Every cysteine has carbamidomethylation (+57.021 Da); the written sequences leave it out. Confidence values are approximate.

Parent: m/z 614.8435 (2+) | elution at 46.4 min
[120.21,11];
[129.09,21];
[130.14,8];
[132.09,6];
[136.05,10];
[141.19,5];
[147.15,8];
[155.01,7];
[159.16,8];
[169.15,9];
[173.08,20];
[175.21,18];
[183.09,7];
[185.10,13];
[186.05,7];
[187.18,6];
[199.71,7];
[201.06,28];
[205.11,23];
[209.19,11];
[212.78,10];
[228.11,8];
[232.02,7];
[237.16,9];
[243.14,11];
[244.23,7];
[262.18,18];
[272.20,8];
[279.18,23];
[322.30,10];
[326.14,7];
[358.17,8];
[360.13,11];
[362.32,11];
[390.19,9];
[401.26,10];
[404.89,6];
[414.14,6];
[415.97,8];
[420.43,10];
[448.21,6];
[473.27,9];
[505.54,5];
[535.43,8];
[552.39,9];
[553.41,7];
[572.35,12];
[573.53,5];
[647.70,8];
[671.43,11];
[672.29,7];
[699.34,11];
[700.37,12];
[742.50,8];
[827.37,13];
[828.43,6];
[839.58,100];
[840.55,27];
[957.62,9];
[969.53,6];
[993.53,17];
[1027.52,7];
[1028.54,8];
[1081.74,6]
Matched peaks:
y1 +R	175.21
y3 +GQ	360.13
y4 +L	473.27
y5 +V	572.35
y6 +V	671.43
y7 +A	742.50
y8 +P	839.58
y8 2+	420.43
y11 +GGQ	1081.74
b2 +FG	205.11
b3 +G	262.18
b4 +Q	390.19
a4	362.32
y5 isotope	573.53
y8 isotope	840.55
Call: FGGQPAVVLGQR (confident)
Modifications: none | Chemical formula: C55H89N17O15 | Theoretical neutral mass: 1227.6724 Da | Protein match: Carboxyltransferase subunit of acetyl-CoA carboxylase (accD3, I7G8E8) | Organism: Mycolicibacterium smegmatis | Stretches of unproven order: G10-Q11

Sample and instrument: The specimen is from Mycolicibacterium smegmatis. Conditions of this sample: material: whole cells; medium: Middlebrook 7H9; time: mid-exponential phase (OD600 0.8); genotype: wild type. Enzyme: trypsin. The spectra were recorded on Orbitrap Fusion. The fragment scans are low resolution (about ±0.5 m/z).